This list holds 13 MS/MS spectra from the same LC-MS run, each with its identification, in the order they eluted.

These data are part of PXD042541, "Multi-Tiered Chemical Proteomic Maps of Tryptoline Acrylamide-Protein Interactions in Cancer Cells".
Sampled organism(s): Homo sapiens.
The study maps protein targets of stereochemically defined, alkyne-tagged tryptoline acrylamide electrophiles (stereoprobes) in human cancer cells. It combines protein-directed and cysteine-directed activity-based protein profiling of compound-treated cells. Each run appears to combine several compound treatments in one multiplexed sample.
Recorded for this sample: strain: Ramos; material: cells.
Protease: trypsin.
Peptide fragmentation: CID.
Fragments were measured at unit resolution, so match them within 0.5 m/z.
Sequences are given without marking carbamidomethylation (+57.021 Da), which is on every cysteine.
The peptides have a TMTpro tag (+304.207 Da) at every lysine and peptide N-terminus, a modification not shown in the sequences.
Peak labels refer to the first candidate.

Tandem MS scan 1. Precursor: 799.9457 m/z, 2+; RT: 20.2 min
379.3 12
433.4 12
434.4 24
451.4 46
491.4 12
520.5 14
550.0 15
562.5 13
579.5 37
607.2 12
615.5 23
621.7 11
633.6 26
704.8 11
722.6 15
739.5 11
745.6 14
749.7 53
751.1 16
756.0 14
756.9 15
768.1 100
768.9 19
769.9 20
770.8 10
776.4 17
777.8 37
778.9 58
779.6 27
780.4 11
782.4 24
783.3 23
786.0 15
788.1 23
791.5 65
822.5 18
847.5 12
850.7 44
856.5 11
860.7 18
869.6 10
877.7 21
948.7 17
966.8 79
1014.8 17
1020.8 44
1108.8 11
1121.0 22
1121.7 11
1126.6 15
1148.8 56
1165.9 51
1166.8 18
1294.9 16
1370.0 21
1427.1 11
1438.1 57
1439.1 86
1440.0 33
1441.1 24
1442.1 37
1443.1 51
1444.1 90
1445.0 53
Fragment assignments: 451.4 y1; 579.5 y2; 749.7 y4; 877.7 y5; 948.7 y6; 1108.8 y7; 1165.9 y8; 434.4 b1; 491.4 b2; 722.6 b4; 850.7 b5; 1020.8 b7; 1148.8 b8; 562.5 y2-NH3; 860.7 y5-NH3; 633.6 b3-H2O; 1166.8 y8 13C
Candidate: EGCAQGLQK (0.99)
Calculated monoisotopic mass: 1597.8743 Da

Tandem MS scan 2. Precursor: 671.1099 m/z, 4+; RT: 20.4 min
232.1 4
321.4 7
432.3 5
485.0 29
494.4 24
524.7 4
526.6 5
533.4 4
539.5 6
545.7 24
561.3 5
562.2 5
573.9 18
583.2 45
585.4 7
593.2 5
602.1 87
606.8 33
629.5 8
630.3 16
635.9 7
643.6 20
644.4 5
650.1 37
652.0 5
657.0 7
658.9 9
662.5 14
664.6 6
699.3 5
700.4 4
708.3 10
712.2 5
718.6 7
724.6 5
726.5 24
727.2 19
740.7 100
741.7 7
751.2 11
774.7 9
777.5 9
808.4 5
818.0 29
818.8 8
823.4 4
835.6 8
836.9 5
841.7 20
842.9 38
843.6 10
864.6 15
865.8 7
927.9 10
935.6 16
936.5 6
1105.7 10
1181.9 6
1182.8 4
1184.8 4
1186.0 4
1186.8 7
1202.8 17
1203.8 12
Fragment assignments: 232.1 y2; 432.3 y4; 561.3 y5; 777.5 y7; 864.6 y8; 935.6 y9; 1105.7 y11; 1202.8 y12; 602.1 y12^2+; 699.3 y14^2+; 562.2 b6^2+; 740.7 b9^2+; 545.7 b11^3+; 583.2 b12^3+; 606.8 b13^3+; 751.2 b17^3+; 774.7 b18^3+; 936.5 y9 13C; 1203.8 y12 13C
Candidate: KGTGLGYGHPGLASSEEAEGR (0.99)
Calculated monoisotopic mass: 2680.4066 Da

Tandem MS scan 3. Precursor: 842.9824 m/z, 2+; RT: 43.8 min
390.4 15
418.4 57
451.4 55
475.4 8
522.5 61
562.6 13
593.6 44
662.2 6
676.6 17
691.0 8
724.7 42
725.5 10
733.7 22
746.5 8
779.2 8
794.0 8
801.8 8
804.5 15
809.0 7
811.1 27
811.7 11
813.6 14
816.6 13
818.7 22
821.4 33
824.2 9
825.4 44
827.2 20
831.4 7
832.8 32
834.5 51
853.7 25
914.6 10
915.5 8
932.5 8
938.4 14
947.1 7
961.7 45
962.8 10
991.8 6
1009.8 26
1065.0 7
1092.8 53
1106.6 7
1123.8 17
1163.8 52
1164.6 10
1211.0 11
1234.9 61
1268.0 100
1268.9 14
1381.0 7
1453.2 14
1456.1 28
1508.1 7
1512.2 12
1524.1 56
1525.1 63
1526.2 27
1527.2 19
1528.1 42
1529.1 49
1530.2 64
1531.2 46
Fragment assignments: 451.4 y1; 522.5 y2; 593.6 y3; 724.7 y4; 853.7 y5; 1009.8 y7; 1123.8 y8; 1211.0 y9; 1268.0 y10; 418.4 b1; 475.4 b2; 562.6 b3; 676.6 b4; 733.7 b5; 832.8 b6; 961.7 b7; 1092.8 b8; 1163.8 b9; 1234.9 b10; 991.8 y7-H2O; 390.4 a1; 725.5 y4 13C; 962.8 b7 13C; 1268.9 y10 13C
Candidate: IGSNGVEMAAK (0.99)
Calculated monoisotopic mass: 1683.9475 Da

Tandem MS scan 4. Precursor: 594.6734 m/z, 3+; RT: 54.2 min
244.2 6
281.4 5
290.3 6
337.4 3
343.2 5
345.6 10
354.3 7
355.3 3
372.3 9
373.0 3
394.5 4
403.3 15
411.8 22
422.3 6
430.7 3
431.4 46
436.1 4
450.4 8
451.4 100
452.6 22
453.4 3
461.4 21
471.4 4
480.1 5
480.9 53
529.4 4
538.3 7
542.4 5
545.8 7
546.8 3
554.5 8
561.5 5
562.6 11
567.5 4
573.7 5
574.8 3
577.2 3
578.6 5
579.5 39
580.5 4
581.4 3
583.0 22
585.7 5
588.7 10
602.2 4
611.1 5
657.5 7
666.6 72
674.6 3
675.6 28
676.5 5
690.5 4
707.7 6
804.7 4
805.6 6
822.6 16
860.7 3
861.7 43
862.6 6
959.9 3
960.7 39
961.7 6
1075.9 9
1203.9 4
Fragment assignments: 451.4 y1; 579.5 y2; 707.7 y3; 822.6 y4; 411.8 y4^2+; 461.4 y5^2+; 554.5 y6^2+; 611.1 y7^2+; 675.6 b3; 861.7 b4; 431.4 b4^2+; 960.7 b5; 480.9 b5^2+; 1075.9 b6; 666.6 b8^2+; 690.5 y3-NH3; 804.7 y4-H2O; 805.6 y4-NH3; 562.6 b2 or y2-NH3; 588.7 prec-H2O^3+; 580.5 y2 13C; 676.5 b3 13C; 862.6 b4 13C; 961.7 b5 13C
Candidate: EQLWVDQQK (0.99)
Calculated monoisotopic mass: 1780.9969 Da

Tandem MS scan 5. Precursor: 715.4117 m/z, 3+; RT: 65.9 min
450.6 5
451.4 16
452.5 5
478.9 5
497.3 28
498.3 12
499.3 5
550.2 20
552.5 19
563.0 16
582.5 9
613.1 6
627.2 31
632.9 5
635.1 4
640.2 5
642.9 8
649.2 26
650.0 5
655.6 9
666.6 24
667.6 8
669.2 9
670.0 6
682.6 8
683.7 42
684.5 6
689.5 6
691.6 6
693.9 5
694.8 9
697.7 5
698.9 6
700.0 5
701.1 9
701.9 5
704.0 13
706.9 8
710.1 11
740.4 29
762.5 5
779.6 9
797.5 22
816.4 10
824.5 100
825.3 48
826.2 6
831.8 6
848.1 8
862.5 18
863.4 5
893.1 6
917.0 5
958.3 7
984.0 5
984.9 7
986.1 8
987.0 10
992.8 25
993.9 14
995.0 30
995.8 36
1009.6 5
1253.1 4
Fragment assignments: 451.4 y1; 552.5 y2; 666.6 y3; 779.6 y4; 995.8 b5; 563.0 b6^2+; 627.2 b7^2+; 683.7 b8^2+; 740.4 b9^2+; 452.5 y1 13C; 667.6 y3 13C
Candidate: IREEYEQILNTK (0.99)
Calculated monoisotopic mass: 2143.2134 Da

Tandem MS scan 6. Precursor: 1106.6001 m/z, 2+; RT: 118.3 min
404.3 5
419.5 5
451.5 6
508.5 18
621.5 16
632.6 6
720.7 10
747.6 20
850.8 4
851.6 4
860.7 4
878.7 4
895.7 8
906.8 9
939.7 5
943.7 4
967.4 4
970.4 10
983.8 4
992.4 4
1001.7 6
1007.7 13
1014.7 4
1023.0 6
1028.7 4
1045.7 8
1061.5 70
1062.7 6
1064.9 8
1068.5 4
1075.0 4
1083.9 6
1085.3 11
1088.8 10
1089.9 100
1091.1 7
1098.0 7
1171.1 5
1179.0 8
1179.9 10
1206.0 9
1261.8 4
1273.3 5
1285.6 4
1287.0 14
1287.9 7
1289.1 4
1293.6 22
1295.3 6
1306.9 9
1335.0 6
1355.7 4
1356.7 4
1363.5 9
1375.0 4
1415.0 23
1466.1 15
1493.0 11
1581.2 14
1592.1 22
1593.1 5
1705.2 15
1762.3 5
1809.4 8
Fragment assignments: 451.5 y1; 508.5 y2; 621.5 y3; 720.7 y4; 906.8 y5; 1206.0 y8; 1335.0 y9; 1466.1 y10; 1581.2 y11; 1809.4 y13; 632.6 b3; 747.6 b4; 878.7 b5; 1007.7 b6; 1064.9 b7; 1179.0 b8; 1306.9 b9; 1493.0 b10; 1592.1 b11; 1705.2 b12; 1762.3 b13; 860.7 b5-H2O; 850.8 a5; 1098.0 prec-H2O^2+; 1593.1 b11 13C
Candidate: VLDDMEGNQWVLGK (0.99)
Calculated monoisotopic mass: 2211.1855 Da

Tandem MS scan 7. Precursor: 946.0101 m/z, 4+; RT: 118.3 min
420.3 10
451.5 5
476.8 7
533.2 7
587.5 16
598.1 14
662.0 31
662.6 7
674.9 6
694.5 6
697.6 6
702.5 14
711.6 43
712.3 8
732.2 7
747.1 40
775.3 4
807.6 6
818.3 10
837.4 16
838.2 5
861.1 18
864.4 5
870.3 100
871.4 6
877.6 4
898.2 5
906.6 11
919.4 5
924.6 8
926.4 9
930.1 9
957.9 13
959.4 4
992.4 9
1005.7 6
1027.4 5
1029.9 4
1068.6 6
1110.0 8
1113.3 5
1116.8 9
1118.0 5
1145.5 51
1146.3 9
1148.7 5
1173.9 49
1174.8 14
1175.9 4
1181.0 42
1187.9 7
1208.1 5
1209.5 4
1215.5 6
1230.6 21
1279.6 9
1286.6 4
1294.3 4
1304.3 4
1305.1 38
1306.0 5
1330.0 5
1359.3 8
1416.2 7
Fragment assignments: 694.5 y6; 807.6 y7; 906.6 y8; 1005.7 y9; 1173.9 y11; 587.5 y11^2+; 1330.0 y13; 1145.5 y19^2+; 1181.0 y20^2+; 1230.6 y21^2+; 1294.3 y22^2+; 702.5 b3; 420.3 b4^2+; 476.8 b5^2+; 598.1 b7^2+; 662.0 b8^2+; 711.6 b9^2+; 747.1 b10^2+; 818.3 b16^3+; 837.4 b17^3+; 1305.1 b18^2+; 870.3 b18^3+; 926.4 b20^3+; 992.4 b22^3+; 924.6 a5; 1174.8 y11 13C
Candidate: AYYHLLEQVAPKGDEEGVPAVVIDM[+15.9949]SGLR (0.99)
Calculated monoisotopic mass: 3780.0053 Da

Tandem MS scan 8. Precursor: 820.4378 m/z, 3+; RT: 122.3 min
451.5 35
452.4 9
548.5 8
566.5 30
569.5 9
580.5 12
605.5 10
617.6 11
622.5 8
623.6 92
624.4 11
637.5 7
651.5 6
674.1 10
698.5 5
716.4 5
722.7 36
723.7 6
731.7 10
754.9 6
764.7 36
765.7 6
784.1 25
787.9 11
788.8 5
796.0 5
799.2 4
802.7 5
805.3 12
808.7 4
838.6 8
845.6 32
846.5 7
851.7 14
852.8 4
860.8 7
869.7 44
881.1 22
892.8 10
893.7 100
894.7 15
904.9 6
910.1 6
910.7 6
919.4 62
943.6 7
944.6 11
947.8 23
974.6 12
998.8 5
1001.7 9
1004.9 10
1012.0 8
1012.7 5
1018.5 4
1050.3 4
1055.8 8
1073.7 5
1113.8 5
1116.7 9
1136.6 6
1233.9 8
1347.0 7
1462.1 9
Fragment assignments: 451.5 y1; 566.5 y2; 623.6 y3; 722.7 y4; 851.7 y5; 998.8 y6; 1113.8 y7; 784.1 y11^2+; 1004.9 y15^2+; 580.5 b2; 651.5 b3; 764.7 b4; 893.7 b5; 1233.9 b8; 617.6 b8^2+; 1347.0 b9; 674.1 b9^2+; 731.7 b10^2+; 805.3 b11^2+; 869.7 b12^2+; 919.4 b13^2+; 947.8 b14^2+; 548.5 y2-H2O; 860.8 b12-H2O^2+; 624.4 y3 13C; 723.7 y4 13C; 765.7 b4 13C; 852.8 y5 13C; 894.7 b5 13C
Candidate: FQALEPNELDFEVGDK (0.99)
Calculated monoisotopic mass: 2458.2877 Da

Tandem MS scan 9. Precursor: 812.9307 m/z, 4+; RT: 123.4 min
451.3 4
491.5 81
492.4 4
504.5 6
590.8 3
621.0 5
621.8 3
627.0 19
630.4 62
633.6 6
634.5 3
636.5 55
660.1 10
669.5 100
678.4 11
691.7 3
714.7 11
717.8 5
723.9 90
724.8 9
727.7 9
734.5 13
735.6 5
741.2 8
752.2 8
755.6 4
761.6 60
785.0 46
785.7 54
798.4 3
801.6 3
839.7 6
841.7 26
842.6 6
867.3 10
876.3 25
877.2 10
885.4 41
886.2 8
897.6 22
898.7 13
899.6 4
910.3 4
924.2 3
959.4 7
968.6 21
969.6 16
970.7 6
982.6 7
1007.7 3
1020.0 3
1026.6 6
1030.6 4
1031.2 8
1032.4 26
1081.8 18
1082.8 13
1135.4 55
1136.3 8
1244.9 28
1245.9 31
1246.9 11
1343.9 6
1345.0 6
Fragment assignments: 504.5 y4; 633.6 y5; 734.5 y6; 897.6 y7; 968.6 y8; 1081.8 y9; 1244.9 y10; 1343.9 y11; 741.2 y12^2+; 491.5 b3^2+; 678.4 b6^2+; 727.7 b7^2+; 885.4 b10^2+; 636.5 b11^3+; 723.9 b13^3+; 761.6 b14^3+; 634.5 y5 13C; 735.6 y6 13C; 969.6 y8 13C; 1082.8 y9 13C; 1345.0 y11 13C
Candidate: EKDPFEVDLSHVYLAYTEESLR (0.99)
Calculated monoisotopic mass: 3247.6898 Da

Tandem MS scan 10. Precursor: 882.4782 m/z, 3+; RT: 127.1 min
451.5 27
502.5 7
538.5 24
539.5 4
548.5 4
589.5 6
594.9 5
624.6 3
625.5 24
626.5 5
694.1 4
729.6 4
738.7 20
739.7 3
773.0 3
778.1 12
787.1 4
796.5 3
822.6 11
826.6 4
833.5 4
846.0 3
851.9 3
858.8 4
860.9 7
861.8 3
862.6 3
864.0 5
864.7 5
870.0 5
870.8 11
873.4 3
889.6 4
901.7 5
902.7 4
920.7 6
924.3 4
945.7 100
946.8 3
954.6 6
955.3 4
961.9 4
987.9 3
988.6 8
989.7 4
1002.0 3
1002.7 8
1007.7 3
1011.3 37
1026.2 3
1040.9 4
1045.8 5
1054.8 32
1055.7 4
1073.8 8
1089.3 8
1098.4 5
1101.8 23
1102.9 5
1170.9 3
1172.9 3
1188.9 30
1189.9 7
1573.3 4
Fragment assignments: 451.5 y1; 538.5 y2; 625.5 y3; 738.7 y4; 901.7 y5; 1002.7 y6; 1073.8 y7; 1172.9 y8; 729.6 y11^2+; 773.0 y12^2+; 548.5 b2; 889.6 b5; 988.6 b6; 1101.8 b7; 1188.9 b8; 694.1 b10^2+; 787.1 b12^2+; 822.6 b13^2+; 1011.3 b16^2+; 1054.8 b17^2+; 778.1 b12-H2O^2+; 945.7 b15-H2O^2+; 1089.3 b18-H2O^2+; 539.5 y2 13C; 626.5 y3 13C; 739.7 y4 13C; 902.7 y5 13C; 989.7 b6 13C; 1102.9 b7 13C; 1189.9 b8 13C
Candidate: ENPEDVLSPTSVATYLSSK (0.99)
Calculated monoisotopic mass: 2644.4093 Da

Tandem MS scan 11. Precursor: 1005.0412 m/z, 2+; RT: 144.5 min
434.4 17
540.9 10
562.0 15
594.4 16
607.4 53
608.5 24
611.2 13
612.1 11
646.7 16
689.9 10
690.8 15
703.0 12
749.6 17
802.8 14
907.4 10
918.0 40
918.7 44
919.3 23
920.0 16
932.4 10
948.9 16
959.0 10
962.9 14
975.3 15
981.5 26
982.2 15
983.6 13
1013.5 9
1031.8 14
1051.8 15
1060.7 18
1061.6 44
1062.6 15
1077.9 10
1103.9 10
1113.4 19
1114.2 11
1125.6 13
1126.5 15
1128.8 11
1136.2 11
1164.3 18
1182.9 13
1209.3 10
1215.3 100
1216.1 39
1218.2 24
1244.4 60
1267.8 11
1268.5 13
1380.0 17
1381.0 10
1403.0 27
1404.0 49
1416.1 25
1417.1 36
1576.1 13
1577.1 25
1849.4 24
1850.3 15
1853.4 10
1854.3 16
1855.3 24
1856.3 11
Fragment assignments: 607.4 y5; 434.4 b1; 594.4 b2; 1061.6 b6; 608.5 y5 13C; 1062.6 b6 13C
Candidate: ECPQLELLDLAFTR (0.90)
Calculated monoisotopic mass: 2008.0624 Da

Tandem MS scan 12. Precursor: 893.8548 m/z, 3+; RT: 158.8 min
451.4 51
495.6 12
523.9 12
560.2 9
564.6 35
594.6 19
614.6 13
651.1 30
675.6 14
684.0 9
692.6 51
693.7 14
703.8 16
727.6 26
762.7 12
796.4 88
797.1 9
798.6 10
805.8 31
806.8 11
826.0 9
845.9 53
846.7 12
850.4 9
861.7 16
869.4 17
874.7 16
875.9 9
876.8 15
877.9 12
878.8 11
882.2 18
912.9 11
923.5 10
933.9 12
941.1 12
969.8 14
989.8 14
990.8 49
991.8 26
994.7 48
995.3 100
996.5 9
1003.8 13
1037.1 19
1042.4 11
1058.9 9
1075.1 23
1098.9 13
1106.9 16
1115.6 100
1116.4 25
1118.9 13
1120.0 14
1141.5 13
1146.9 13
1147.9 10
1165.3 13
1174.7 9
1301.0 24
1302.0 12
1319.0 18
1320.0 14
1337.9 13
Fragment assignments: 451.4 y1; 564.6 y2; 692.6 y3; 805.8 y4; 933.9 y5; 990.8 y6; 1146.9 y8; 876.8 b5; 989.8 b6; 1118.9 b7; 1319.0 b9; 703.8 b10^2+; 796.4 b12^2+; 845.9 b13^2+; 994.7 b16^2+; 1115.6 b18^2+; 675.6 y3-NH3; 651.1 b9-H2O^2+; 693.7 y3 13C; 806.8 y4 13C; 991.8 y6 13C; 1147.9 y8 13C; 1320.0 b9 13C
Candidate: EIVTEIESISQGVGQIQLK (0.99)
Calculated monoisotopic mass: 2678.5351 Da

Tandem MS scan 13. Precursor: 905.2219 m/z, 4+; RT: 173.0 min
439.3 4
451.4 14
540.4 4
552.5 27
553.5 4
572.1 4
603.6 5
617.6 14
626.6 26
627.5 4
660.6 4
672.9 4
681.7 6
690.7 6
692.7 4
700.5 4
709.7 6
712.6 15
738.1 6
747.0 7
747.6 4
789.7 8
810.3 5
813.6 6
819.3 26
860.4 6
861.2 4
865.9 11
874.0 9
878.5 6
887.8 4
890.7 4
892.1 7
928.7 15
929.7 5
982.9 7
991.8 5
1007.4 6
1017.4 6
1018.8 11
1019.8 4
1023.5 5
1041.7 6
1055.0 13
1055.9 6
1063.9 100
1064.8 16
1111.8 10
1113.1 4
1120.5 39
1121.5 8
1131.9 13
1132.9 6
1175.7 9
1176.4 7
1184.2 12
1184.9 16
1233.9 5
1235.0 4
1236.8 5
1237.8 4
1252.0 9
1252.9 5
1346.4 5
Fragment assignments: 451.4 y1; 552.5 y2; 712.6 y3; 813.6 y4; 928.7 y5; 1041.7 y6; 1252.0 y8; 626.6 y8^2+; 690.7 y9^2+; 991.8 y14^2+; 660.6 b3; 789.7 b4; 890.7 b5; 1018.8 b6; 1131.9 b7; 819.3 b11^2+; 1063.9 b15^2+; 1120.5 b16^2+; 1184.2 b17^2+; 1233.9 y8-H2O; 1055.0 b15-H2O^2+; 553.5 y2 13C; 929.7 y5 13C; 1019.8 b6 13C; 1132.9 b7 13C; 1235.0 y8-H2O 13C; 1252.9 y8 13C
Candidate: LLEETQLDM[+15.9949]NEFDNLLQPIIDTCTK (0.99)
Calculated monoisotopic mass: 3616.8501 Da